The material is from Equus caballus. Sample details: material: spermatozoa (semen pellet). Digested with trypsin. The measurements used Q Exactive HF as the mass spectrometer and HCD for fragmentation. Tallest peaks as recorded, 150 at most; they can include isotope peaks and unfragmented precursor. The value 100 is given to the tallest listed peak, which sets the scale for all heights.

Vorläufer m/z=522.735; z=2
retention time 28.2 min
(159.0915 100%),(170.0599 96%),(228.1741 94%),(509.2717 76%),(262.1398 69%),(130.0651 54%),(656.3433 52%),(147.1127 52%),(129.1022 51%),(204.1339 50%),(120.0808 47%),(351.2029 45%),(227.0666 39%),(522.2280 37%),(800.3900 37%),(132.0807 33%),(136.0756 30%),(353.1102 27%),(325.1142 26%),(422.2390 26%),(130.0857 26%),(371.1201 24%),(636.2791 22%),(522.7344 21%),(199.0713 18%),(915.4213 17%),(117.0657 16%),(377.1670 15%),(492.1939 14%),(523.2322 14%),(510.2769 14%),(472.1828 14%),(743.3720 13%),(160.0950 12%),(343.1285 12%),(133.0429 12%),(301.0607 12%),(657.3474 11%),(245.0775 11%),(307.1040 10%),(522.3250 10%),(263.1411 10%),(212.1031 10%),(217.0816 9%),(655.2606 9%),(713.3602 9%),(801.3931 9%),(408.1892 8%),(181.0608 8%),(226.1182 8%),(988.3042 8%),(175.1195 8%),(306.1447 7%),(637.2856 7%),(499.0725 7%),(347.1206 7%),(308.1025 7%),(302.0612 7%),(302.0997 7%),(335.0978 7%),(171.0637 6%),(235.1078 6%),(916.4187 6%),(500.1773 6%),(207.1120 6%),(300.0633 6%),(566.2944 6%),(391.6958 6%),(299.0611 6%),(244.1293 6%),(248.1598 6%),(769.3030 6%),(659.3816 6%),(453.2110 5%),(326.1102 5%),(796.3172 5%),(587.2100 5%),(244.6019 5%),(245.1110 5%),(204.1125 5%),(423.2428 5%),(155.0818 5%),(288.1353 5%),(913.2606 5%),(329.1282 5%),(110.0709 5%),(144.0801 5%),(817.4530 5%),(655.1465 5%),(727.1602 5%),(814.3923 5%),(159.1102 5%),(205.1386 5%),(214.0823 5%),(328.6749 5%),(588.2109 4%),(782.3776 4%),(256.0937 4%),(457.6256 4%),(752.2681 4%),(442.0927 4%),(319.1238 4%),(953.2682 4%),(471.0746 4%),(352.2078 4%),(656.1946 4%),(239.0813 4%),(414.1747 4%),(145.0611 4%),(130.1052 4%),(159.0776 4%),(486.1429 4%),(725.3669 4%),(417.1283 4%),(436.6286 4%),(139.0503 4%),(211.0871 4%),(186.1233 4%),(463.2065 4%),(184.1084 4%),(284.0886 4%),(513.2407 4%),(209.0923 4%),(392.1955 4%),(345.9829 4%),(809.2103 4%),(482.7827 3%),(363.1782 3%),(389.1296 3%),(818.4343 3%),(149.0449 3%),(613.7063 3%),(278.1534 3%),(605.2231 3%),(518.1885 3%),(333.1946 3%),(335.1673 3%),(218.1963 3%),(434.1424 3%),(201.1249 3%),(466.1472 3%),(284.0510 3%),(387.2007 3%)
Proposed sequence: EDGSFSAFGK (confident)
Modifications: none | Formula: C46H65N11O17 | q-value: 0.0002 | Taxon: Equus caballus | Measured neutral mass: 1043.455 Da
Identified fragments: [(120.0808, "imm(F)"), (129.1022, "y1-H2O"), (130.0857, "y1-NH3"), (130.1052, "y1-H2O M+1"), (147.1127, "y1"), (186.1233, "y2-H2O"), (204.1339, "y2"), (205.1386, "y2 M+1"), (217.0816, "a2"), (227.0666, "b2-H2O"), (245.0775, "b2"), (284.0886, "b3-H2O"), (288.1353, "internal-FSA-H2O"), (302.0997, "b3"), (306.1447, "internal-FSA"), (328.6749, "y6²⁺"), (333.1946, "y3-H2O"), (351.2029, "y3"), (352.2078, "y3 M+1"), (371.1201, "b4-H2O"), (389.1296, "b4"), (391.6958, "y8-H2O²⁺"), (392.1955, "y8-H2O²⁺ M+1"), (422.2390, "y4"), (423.2428, "y4 M+1"), (453.2110, "internal-FSAF"), (509.2717, "y5"), (510.2769, "y5 M+1"), (518.1885, "b5-H2O"), (522.7344, "precursor²⁺"), (523.2322, "precursor²⁺ M+1"), (605.2231, "b6-H2O"), (656.3433, "y6"), (657.3474, "y6 M+1"), (725.3669, "y7-H2O"), (743.3720, "y7"), (782.3776, "y8-H2O"), (800.3900, "y8"), (801.3931, "y8 M+1"), (915.4213, "y9"), (916.4187, "y9 M+1")]